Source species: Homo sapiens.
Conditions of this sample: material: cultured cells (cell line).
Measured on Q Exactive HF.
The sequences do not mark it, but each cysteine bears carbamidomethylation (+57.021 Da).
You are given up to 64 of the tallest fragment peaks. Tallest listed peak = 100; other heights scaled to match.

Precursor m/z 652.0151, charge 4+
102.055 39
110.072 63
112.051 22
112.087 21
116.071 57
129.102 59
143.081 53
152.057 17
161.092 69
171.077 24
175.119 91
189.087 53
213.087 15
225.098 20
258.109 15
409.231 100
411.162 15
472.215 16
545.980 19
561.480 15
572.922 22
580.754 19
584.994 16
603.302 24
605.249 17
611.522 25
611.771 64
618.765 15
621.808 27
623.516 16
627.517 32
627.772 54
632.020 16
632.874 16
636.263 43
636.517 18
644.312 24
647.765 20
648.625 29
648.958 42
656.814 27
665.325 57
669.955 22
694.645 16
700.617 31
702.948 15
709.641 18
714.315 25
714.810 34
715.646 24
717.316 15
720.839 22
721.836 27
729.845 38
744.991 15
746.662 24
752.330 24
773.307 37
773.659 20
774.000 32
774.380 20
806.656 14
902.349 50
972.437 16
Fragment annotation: no ion series assigned
Proposed peptides: unassigned